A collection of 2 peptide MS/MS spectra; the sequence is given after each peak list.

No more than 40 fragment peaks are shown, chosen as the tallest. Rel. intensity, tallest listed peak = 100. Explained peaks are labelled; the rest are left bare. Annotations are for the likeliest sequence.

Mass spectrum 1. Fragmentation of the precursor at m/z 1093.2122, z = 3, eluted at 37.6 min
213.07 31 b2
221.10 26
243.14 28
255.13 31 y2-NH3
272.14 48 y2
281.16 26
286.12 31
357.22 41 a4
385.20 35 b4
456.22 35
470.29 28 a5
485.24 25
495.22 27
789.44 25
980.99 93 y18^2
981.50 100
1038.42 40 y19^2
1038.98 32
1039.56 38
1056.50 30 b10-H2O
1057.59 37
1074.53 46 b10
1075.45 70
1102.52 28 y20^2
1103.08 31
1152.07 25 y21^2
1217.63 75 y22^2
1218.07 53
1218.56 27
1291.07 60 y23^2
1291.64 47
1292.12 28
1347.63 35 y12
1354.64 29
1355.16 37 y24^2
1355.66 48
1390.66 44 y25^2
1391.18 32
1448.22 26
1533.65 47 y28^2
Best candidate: IVGDLAQFMVQN[Deamidated]GLSRAEAEAQAEELSFPR 85%
Bonds covered: 12 of 29; Protein match: Pyruvate carboxylase, mitochondrial (PC, P11498); Position in protein: 913-942

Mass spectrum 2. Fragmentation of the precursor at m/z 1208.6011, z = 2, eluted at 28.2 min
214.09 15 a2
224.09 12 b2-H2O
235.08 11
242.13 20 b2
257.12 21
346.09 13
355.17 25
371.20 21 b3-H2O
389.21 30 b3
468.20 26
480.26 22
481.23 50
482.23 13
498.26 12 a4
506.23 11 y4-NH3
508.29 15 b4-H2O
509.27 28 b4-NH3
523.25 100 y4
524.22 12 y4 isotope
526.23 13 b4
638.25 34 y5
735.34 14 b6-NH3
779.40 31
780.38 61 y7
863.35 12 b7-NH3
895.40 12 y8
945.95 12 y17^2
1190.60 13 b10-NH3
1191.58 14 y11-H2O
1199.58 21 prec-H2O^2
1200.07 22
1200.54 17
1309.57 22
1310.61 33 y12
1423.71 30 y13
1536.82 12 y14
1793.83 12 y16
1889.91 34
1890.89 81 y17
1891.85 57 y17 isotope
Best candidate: QLFHPEQLITGKEDAAN[Deamidated]NYAR 95%
Bonds covered: 11 of 20

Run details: Taxon: Homo sapiens. Proximity labeling with split TurboID in HEK293A cells co-transfected with NTD-RRP1B and CTD-PP1g, labeled with biotin for 4 h, to identify proteins near the RRP1B–PP1γ complex. Biotinylated proteins were affinity-purified and either digested on-bead or separated by SDS-PAGE. Recorded for this sample: strain: HEK293A; material: cells; genotype: co-transfected NTD-RRP1B and CTD-PP1g split TurboID; treatment: biotin labeling; time: 4 h biotin labeling; extract: streptavidin affinity purification, on-bead digestion. enzyme=trypsin. The instrument was LTQ Orbitrap, and the fragmentation method was HCD. The fragment scans are low resolution (about ±0.5 m/z).